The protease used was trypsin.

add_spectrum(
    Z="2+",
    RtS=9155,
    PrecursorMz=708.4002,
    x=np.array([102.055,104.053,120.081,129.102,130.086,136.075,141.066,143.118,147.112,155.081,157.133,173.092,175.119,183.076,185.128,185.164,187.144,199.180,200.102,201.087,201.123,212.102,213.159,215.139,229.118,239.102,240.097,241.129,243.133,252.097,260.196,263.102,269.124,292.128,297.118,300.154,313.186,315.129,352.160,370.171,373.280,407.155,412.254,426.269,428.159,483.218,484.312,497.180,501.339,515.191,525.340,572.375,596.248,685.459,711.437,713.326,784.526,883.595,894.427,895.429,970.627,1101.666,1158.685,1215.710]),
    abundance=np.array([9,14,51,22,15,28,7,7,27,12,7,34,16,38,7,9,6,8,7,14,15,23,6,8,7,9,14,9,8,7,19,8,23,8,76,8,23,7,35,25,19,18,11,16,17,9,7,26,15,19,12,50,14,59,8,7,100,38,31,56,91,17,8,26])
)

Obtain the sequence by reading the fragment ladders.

The precursor's neutral mass is 1414.786 Da, given m/z 708.4002 and charge 2+.

In the y series, reading runs from the C-terminus and begins at water plus a proton (19.018):
y1 147.112: +128.094 = K
y2 260.196: +113.084 = L/I
y3 373.280: +113.084 = L/I
y4 501.339: +128.059 = Q
y5 572.375: +71.036 = A
y6 685.459: +113.084 = L/I
y7 784.526: +99.067 = V
y8 883.595: +99.069 = V
y9 970.627: +87.032 = S
y10 1101.666: +131.039 = M
y11 1158.685: +57.019 = G
y12 1215.710: +57.025 = G
Gap from the last y ion to MH+: 200.08 = a gap (could be A + E, in either order)

The b series is read from the N-terminus and starts from a proton (1.007):
b2 201.087: +200.080 = a gap (could be A + E, in either order)
b? 315.129: +114.042 = perhaps N, or G + G

The steps fix <200.080>GGMSVVLAQLLK, where a mass stands for residues that they leave open. I and L are not distinguished.

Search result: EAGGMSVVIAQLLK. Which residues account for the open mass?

The gap of 200.080 is EA, calculated 200.080.
The peptide's calculated mass is 1414.785 Da.

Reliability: 0.99
Ion assignments: [(147.112, "y1 +K"), (260.196, "y2 +L"), (373.280, "y3 +L"), (501.339, "y4 +Q"), (572.375, "y5 +A"), (685.459, "y6 +I"), (784.526, "y7 +V"), (883.595, "y8 +V"), (970.627, "y9 +S"), (1101.666, "y10 +M"), (1158.685, "y11 +G"), (1215.710, "y12 +G"), (201.087, "b2 +EA"), (315.129, "b4 +GG"), (129.102, "y1-H2O"), (130.086, "y1-NH3"), (484.312, "y4-NH3"), (183.076, "b2-H2O"), (240.097, "b3-H2O"), (297.118, "b4-H2O"), (428.159, "b5-H2O"), (515.191, "b6-H2O"), (713.326, "b8-H2O"), (102.055, "a1"), (173.092, "a2"), (157.133, "int IA-CO"), (185.128, "int IA"), (185.164, "int VI-CO"), (200.102, "int AQ"), (213.159, "int VI"), (313.186, "int IAQ"), (412.254, "int VIAQ"), (426.269, "int IAQL"), (104.053, "imm M")]